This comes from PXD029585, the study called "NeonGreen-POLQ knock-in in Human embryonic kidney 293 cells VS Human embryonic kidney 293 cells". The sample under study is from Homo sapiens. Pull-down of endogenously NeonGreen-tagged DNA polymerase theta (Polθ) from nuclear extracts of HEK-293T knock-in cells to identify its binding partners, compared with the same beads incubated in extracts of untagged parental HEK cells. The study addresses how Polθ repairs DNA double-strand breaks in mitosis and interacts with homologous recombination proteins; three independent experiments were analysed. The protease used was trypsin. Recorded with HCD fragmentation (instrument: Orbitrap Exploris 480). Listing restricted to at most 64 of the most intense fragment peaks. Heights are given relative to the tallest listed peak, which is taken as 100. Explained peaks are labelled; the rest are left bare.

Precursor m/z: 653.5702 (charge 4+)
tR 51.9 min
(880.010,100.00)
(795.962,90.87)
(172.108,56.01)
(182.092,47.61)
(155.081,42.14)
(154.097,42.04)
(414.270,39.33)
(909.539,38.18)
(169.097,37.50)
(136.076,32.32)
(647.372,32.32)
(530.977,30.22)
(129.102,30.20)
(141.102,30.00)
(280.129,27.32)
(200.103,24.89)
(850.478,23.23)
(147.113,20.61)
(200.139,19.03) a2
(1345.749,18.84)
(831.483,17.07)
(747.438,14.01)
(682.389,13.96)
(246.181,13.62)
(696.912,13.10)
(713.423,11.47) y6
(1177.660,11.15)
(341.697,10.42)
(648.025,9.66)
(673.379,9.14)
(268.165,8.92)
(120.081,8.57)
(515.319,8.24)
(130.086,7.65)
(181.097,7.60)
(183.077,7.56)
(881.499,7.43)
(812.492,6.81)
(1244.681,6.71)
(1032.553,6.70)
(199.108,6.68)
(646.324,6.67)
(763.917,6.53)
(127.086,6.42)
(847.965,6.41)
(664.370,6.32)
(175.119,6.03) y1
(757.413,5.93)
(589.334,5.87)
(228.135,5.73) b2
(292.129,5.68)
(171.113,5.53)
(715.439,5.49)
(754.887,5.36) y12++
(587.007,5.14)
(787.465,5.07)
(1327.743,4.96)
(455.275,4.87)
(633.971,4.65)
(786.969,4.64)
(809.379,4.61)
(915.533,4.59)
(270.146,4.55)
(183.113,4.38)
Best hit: NIDSKEVDAMHQWENTPLKAER
Estimated probability: 60%
Likely co-fragmented peptide: QAPAPTVIRDPPSITPAVK, charge 3, m/z 653.37; its peaks: 147.11 [y1], 200.10 [b2], 246.18 [y2], 414.27 [y4], 515.32 [y5], 715.44 [y7], 812.49 [y8], 909.54 [y9]